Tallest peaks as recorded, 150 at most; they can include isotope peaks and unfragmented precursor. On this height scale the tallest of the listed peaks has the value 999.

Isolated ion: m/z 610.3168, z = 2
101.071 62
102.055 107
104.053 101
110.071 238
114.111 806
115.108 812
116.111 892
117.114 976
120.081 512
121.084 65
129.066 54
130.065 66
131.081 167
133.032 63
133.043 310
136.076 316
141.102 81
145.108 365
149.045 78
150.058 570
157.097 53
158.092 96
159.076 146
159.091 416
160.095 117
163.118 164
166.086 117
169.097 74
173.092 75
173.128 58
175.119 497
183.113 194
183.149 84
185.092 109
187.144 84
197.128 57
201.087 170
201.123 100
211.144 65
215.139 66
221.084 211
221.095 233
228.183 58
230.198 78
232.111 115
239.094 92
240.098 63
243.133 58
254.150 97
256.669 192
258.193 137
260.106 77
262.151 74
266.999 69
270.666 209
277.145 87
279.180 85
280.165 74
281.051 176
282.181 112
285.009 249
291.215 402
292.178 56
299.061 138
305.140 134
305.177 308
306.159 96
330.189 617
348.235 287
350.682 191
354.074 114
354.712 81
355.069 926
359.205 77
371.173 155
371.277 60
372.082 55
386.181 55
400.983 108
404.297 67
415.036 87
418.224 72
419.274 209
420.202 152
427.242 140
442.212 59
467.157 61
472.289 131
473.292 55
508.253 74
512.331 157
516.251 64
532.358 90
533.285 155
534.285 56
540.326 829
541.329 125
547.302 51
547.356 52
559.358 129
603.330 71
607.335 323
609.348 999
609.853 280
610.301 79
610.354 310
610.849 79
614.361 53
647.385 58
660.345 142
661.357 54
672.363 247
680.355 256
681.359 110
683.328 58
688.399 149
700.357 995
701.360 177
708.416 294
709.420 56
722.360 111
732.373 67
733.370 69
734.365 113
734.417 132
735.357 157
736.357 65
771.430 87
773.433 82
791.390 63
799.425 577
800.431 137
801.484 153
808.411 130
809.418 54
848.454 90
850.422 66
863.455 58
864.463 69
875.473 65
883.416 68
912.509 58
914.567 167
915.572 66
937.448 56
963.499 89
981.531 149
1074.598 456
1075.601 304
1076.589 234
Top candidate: [iTRAQ4plex]-GQPLC[Carbamidomethyl]VLSAM
Posterior probability: 99%
Runners-up: -
Modifications: an iTRAQ 4-plex tag on the N-terminus and carbamidomethylation on C5
Formula: C49[13C]3H90N13[15N]O15S2
Explained intensity: 35%
Bonds covered: 8 of 9
Precursor neutral mass: 1218.619 Da
Termini: one end was not made by the enzyme
Residues the ladder does not order: G1-Q2
Identified fragments:
150.058	y1
221.095	y2
330.189	b2
427.242	b3
540.326	b4
700.357	b5
799.425	b6
912.509	b7
683.328	b5-NH3
981.531	b8-H2O
512.331	a4
672.363	a5
771.430	a6
371.173	internal PLC[Carbamidomethyl]
101.071	Imm-Q
104.053	Imm-M
133.043	Imm-C(cam)
145.108	intact tag
114.111	reporter
115.108	reporter
116.111	reporter
117.114	reporter
541.329	b4+i
701.360	b5+i
800.431	b6+i

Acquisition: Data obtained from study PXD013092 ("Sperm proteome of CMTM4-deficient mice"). The sample analysed here came from Mus musculus. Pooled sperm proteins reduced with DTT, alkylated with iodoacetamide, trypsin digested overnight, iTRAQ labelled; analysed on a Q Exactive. Conditions of this sample: material: sperm; itraq mix: Cmtm4 knockout and wild type. Enzyme: trypsin. For these measurements the instrument was Q Exactive.